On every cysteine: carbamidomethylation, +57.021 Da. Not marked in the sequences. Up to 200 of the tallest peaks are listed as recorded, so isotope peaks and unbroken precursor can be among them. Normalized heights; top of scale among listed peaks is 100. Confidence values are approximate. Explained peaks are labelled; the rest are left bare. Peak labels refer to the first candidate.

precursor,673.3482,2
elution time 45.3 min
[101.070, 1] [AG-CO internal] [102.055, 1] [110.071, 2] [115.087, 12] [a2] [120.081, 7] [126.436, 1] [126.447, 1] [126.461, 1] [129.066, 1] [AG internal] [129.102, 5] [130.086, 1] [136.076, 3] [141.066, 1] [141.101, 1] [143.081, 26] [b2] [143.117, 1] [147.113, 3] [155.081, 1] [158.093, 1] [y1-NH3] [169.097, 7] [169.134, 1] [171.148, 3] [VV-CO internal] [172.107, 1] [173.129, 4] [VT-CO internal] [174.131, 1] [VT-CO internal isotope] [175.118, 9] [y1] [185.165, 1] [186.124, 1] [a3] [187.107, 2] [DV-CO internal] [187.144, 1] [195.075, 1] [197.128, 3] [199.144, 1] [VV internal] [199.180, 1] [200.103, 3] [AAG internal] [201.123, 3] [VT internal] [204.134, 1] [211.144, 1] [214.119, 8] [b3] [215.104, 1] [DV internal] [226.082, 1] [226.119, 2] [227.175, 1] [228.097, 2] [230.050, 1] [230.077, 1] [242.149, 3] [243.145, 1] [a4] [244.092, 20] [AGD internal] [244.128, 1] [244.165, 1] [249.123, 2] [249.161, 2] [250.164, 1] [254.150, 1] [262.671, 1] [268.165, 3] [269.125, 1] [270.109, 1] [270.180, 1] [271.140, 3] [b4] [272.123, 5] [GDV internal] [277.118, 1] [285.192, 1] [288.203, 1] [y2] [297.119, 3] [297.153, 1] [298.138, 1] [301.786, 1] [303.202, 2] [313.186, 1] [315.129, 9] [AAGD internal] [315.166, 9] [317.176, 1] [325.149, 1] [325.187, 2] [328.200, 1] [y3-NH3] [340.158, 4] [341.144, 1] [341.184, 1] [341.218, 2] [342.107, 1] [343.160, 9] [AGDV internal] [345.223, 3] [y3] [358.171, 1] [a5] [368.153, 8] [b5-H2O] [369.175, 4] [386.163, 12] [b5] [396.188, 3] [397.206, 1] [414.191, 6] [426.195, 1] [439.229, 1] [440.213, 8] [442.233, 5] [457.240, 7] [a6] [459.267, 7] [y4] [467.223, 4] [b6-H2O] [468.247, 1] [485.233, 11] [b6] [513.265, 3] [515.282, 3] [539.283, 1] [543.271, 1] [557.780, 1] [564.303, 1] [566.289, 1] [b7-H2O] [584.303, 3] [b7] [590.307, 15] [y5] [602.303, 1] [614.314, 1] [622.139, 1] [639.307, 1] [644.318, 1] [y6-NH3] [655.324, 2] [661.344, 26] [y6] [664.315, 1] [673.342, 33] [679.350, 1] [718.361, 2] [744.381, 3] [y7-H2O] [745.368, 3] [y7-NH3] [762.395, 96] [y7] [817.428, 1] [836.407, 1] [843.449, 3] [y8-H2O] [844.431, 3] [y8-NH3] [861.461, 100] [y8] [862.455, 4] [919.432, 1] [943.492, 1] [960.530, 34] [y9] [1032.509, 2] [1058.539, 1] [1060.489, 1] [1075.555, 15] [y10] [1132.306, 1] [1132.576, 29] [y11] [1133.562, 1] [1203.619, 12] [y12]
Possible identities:
1. AAAGDVVTAMNGIR 0.99
PTMs: none
Formula: C55H96N18O19S
Calculated monoisotopic mass: 1344.6820 Da
Protein: Dehydrogenase FUB6 (SMACR_08726, A0A8S8ZAX0)
Measured neutral mass: 1344.682 Da
Residues the ladder does not order: none

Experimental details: The sample was taken from Sordaria macrospora. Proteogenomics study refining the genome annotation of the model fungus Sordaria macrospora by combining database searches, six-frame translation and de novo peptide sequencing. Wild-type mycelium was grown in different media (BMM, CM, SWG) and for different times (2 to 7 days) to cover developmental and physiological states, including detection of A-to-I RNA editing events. The sample: strain: R19027 (wild type); genotype: wild type; genome: PRJNA391581; material: mycelium; time: 7 days; medium: BMM liquid medium; method: trypsin digestion, pH 8. Cleaved with trypsin.